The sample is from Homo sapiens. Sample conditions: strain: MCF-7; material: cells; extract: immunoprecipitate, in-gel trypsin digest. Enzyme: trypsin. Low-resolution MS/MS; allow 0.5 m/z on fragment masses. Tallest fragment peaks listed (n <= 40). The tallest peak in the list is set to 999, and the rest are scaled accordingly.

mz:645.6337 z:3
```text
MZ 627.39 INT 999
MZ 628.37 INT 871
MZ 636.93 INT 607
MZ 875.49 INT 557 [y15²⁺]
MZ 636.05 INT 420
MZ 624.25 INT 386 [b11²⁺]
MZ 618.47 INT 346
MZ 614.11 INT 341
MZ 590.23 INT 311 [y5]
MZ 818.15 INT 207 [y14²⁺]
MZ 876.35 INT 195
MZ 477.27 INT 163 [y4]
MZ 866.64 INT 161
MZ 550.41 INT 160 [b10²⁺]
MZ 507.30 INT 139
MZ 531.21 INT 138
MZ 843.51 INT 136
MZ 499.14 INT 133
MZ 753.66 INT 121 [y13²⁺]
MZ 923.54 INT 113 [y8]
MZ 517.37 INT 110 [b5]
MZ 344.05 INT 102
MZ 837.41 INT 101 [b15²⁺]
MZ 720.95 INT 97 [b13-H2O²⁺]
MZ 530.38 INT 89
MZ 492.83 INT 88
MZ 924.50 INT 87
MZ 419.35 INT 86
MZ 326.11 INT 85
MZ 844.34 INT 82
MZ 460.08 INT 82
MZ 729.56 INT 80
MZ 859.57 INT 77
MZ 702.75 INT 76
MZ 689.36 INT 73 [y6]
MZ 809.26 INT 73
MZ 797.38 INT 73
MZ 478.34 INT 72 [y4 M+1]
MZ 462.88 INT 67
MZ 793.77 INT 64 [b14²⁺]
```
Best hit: GKDESQHTESM(ox)VLQSSR - 99%
Molecular formula: C76H127N25O32S; Bonds covered: 11 of 16; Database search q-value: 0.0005; From protein: mRNA export factor GLE1 (GLE1, Q53GS7); Location: 108-124; Organism: Homo sapiens; Measured neutral mass: 1933.879 Da; Residues whose order the peaks leave open: G1-K2, Q6-E9, S16-R17